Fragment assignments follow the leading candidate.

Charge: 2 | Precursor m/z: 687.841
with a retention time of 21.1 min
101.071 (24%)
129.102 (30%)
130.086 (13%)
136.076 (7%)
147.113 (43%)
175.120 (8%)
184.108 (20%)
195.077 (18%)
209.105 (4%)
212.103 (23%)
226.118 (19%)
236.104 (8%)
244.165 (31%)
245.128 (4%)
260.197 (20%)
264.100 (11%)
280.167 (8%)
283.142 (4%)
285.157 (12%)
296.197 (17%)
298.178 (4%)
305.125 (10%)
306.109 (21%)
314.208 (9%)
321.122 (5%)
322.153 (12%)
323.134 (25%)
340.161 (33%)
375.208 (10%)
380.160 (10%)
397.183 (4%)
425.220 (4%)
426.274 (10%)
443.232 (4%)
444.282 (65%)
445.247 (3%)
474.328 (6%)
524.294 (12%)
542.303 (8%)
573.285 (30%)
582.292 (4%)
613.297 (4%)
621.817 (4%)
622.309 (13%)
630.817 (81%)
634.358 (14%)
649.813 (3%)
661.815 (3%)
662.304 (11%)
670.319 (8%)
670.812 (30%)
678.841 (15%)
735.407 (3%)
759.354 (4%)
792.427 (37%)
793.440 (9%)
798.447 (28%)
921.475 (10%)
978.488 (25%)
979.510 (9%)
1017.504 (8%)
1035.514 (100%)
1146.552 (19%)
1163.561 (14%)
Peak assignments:
147.113  y1
260.197  y2
474.328  y4
634.358  y5
735.407  y6
792.427  y7
921.475  y8
978.488  y9
1035.514  y10
582.292  y11++
630.817  y12++
212.103  b2
340.161  b3
397.183  b4
129.102  y1-H2O
130.086  y1-NH3
1017.504  y10-H2O
1146.552  y11-NH3
573.285  y11-H2O++
622.309  y12-NH3++
195.077  b2-NH3
322.153  b3-H2O
323.134  b3-NH3
380.160  b4-NH3
184.108  a2
226.118  internal PQ
283.142  internal PQG
101.071  immonium Q
Likeliest peptide: NPQGGEGTC(cam)TLIK
ID confidence: 0.99
Chemical formula: C56H95N17O21S; Monoisotopic mass: 1373.6609 Da; Backbone bonds with an ion: 11 of 12; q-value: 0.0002

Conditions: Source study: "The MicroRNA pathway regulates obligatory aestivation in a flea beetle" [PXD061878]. The sample is from Psylliodes chrysocephalus. Proteins were digested with trypsin. Data were collected with HCD fragmentation on Q Exactive.